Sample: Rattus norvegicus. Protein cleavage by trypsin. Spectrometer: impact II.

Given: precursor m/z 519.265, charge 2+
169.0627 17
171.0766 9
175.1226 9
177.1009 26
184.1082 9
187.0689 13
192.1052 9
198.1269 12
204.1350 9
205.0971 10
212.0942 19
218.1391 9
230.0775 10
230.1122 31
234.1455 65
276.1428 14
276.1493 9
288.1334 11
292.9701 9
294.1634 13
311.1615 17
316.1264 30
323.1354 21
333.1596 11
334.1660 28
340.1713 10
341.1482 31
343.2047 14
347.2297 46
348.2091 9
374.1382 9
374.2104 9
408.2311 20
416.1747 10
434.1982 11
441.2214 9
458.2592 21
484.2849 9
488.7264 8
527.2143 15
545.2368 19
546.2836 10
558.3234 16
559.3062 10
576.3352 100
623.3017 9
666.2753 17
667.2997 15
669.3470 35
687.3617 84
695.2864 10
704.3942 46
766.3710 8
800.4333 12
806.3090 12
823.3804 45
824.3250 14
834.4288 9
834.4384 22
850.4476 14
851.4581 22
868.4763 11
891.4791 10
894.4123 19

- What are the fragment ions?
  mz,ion
234.1455,y2
347.2297,y3
576.3352,y5
704.3942,y6
851.4581,y7
187.0689,b2
458.2592,y4-NH3
558.3234,y5-H2O
559.3062,y5-NH3
687.3617,y6-NH3
834.4384,y7-NH3
169.0627,b2-H2O
316.1264,b3-H2O
545.2368,b5-H2O
177.1009,internal-GF-CO
205.0971,internal-GF
230.1122,internal-QT

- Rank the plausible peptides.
  EGFQTQISK
Confidence in the match: firm

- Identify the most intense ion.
  m/z 576.3352: y5, the last 5 residues (TQISK), charge 1+.

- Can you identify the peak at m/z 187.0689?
  Identity of m/z 187.0689: b2 - the first 2 residues (EG), charge 1+.